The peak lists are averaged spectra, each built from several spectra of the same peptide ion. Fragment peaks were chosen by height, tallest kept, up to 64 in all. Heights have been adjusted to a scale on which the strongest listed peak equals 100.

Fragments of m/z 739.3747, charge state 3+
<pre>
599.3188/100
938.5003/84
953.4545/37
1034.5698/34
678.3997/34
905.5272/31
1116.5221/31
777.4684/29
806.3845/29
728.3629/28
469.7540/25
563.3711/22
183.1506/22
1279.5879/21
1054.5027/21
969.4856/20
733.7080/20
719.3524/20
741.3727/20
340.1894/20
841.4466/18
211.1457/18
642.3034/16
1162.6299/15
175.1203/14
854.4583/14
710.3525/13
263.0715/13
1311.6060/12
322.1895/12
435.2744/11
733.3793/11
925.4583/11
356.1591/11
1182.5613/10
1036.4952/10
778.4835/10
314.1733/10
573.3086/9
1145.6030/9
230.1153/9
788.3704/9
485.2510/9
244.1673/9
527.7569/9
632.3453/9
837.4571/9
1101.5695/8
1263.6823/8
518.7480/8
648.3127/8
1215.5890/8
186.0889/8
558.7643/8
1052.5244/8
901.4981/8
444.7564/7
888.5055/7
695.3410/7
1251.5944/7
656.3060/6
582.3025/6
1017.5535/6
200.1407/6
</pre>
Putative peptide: AQREYASFTQEQVDKIFR
Probability: 99%
Modifications: none
Calculated monoisotopic mass: 2215.1022 Da
Protein match: Bifunctional aldehyde-alcohol dehydrogenase AdhE (adhE, P0A9Q7)
Position in protein: 19-36
Species: Escherichia coli
Labelled peaks: 175.1203 = y1, 322.1895 = y2, 435.2744 = y3, 563.3711 = y4, 678.3997 = y5, 777.4684 = y6, 905.5272 = y7, 1034.5698 = y8, 1162.6299 = y9, 1263.6823 = y10, 632.3453 = y10 2+, 485.2510 = b4, 648.3127 = b5, 719.3524 = b6, 806.3845 = b7, 953.4545 = b8, 1054.5027 = b9, 527.7569 = b9 2+, 1182.5613 = b10, 1311.6060 = b11, 656.3060 = b11 2+, 888.5055 = y7-NH3, 444.7564 = y7-NH3 2+, 1145.6030 = y9-NH3, 573.3086 = y9-NH3 2+, 788.3704 = b7-H2O, 1036.4952 = b9-H2O, 518.7480 = b9-H2O 2+, 925.4583 = a8, 733.3793 = prec-H2O 3+, 733.7080 = prec-NH3 3+, 230.1153 = int TQ, 778.4835 = y6 isotope

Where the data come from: The specimen is from Escherichia coli. These are HCD spectra.